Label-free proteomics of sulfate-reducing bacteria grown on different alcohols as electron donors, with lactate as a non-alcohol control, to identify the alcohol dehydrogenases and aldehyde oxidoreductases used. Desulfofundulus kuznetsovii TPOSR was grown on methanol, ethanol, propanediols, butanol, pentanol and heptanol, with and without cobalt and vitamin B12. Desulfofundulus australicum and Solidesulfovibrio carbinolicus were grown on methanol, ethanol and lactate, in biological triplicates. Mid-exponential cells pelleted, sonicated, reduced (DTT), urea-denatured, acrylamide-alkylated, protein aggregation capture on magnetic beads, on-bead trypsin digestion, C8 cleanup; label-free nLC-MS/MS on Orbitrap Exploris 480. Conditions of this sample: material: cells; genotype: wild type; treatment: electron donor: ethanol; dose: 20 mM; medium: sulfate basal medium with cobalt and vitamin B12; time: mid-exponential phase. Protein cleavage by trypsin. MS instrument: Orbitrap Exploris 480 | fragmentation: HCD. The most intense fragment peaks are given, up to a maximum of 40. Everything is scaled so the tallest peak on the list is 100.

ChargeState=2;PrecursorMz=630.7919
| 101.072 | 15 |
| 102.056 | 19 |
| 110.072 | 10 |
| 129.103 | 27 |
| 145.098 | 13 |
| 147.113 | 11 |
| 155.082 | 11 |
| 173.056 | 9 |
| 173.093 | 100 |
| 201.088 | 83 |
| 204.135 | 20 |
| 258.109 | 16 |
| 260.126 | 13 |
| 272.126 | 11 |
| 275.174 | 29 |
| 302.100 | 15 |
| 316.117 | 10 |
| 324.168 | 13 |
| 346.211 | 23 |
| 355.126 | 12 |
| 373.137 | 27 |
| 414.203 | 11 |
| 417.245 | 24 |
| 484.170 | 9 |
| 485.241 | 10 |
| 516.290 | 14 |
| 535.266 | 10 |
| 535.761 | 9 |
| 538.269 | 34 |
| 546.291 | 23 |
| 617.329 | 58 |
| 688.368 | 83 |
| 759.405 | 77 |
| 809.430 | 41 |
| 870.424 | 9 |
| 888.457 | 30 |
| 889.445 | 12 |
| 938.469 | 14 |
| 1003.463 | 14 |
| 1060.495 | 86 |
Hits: {"AEGDEAAAEAAAGK": 0.99}
Formula: C50H81N15O23; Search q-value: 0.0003; Measured neutral mass: 1259.569 Da; Cleavage: one end was not made by the enzyme
Matched peaks:
102.056,E immonium
129.103,y1-H2O
147.113,y1
173.056,int GD
173.093,a2
201.088,b2
204.135,y2
258.109,b3
272.126,int EAA
275.174,y3
302.100,int EGD
316.117,int DEA
346.211,y4
355.126,b4-H2O
373.137,b4
417.245,y5
484.170,b5-H2O
546.291,y6
617.329,y7
688.368,y8
759.405,y9
888.457,y10
1003.463,y11
1060.495,y12